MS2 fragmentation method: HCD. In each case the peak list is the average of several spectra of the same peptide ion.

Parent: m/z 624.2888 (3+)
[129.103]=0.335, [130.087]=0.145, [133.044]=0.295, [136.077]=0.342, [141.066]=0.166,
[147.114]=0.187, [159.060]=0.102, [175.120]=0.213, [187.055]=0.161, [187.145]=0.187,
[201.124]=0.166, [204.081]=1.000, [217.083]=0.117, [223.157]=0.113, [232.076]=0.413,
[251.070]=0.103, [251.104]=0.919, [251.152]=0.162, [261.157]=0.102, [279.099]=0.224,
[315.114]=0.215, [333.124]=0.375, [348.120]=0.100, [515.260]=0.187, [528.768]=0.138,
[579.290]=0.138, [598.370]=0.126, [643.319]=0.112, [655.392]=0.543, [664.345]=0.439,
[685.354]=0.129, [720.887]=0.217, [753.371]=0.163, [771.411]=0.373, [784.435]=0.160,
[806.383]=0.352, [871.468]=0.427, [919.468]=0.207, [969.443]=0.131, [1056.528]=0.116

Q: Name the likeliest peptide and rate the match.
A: C(+57.02)ATLGITHLYQGQS(+79.97)NK
P(correct): 99%

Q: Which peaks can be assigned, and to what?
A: y1+ +K at 147.114 | y2+ +N at 261.157 | b2+ +C(+57.02)A at 232.076 | b3+ +T at 333.124 | y1-H2O+ at 129.103 | y1-NH3+ at 130.087 | y5-H3PO4+ at 515.260 | y6-H3PO4+ at 643.319 | y7-H3PO4+ at 806.383 | y8-H3PO4+ at 919.468 | y9-H3PO4+ at 1056.528 | y9-H3PO4++ at 528.768 | y10-H3PO4++ at 579.290 | y12-H3PO4++ at 664.345 | y13-H3PO4++ at 720.887 | y14-H3PO4++ at 771.411 | b3-H2O+ at 315.114 | a1+ at 133.044 | a2+ at 204.081 | internal HL-CO at 223.157 | internal HL at 251.152 | imm. Y at 136.077

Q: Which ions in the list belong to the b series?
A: b2 and b3.